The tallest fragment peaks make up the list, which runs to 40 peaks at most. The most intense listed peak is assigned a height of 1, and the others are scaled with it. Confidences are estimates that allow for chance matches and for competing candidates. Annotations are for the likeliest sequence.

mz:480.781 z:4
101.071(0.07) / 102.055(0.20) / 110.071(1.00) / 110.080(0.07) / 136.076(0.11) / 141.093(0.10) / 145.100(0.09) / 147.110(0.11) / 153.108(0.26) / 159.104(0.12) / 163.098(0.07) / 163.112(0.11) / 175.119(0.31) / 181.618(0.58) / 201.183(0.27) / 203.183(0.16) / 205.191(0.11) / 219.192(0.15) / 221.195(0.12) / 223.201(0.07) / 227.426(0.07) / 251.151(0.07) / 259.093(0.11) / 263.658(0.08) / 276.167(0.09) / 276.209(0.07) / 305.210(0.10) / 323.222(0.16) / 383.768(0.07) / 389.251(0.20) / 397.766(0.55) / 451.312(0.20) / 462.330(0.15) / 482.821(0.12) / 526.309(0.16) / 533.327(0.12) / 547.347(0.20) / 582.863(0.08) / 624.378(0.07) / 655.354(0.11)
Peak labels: [(175.119, "y1 +R"), (276.167, "y2 +T"), (389.251, "y3 +L"), (526.309, "y4 +H"), (263.658, "y4++"), (655.354, "y5 +E"), (547.347, "b4++"), (582.863, "b5++ +A"), (624.378, "b6-H2O++"), (102.055, "imm E"), (110.071, "imm H"), (305.210, "whole tag")]
Call: (+304.21)-K(+304.21)IGE(+57.02)ATEHLTR
Confidence in the match: 0.60
Precursor neutral mass: 1919.095 Da

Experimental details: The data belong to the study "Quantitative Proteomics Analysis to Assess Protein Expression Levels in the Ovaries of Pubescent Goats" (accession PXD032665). The specimen is from Capra hircus. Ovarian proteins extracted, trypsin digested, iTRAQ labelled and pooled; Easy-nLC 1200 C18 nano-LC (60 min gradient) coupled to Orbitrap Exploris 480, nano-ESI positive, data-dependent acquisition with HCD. Conditions of this sample: strain: Anhui white goat; material: ovary; itraq mix: prepubertal and pubertal ovaries. The digesting enzyme was trypsin.